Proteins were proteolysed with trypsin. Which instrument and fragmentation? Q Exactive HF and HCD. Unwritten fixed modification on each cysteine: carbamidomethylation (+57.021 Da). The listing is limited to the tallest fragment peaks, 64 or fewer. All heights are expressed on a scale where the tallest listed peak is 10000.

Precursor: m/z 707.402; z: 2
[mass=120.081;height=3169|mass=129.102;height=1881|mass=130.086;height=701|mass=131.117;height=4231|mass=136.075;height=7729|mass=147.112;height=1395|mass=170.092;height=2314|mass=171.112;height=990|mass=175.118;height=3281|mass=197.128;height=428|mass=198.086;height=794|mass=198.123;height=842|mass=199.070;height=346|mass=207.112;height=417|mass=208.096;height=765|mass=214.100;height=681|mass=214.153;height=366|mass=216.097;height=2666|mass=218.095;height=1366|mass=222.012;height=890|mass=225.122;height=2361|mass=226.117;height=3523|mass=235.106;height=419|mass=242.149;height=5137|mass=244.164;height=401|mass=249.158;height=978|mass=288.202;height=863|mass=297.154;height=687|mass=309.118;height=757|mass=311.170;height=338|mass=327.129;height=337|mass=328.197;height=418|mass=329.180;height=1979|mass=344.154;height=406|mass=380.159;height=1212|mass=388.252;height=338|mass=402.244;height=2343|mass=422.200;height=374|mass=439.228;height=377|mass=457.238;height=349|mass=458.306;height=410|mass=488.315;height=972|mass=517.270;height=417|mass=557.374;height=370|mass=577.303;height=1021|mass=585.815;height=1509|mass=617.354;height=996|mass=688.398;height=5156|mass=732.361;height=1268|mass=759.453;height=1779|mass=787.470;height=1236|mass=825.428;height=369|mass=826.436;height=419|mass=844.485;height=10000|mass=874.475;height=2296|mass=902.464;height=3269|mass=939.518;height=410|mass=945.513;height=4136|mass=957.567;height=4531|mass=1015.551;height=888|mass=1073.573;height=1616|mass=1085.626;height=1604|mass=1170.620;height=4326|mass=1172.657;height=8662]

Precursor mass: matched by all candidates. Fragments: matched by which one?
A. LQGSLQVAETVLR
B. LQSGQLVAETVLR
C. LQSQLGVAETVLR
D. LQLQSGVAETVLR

Answer: C
A count of matched b and y ions gives 8 for A, 10 for B, 13 for C and 9 for D.

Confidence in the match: 99%
Assignments:
* 844.485 = y8
* 1172.657 = y11
* 688.398 = y6
* 242.149 = b2
* 957.567 = y9
* 175.118 = y1
* 216.097 = internal QS
* 225.122 = b2-NH3
* 329.180 = b3
* 1085.626 = y10
* 787.470 = y7
* 617.354 = y5
* 171.112 = internal LG
* 488.315 = y4
* 288.202 = y2
* 198.086 = internal QS-H2O
* 344.154 = internal QSQ
* 439.228 = b4-H2O
* 214.153 = a2
* 457.238 = b4
* 311.170 = b3-H2O
Likely interfering peptide: NMPQADAMVLVAR, charge 2, m/z 708.36; its peaks: y4 458.306, y5 557.374, y7 759.453, y8 874.475, y9 945.513, y10 1073.573, y11 1170.620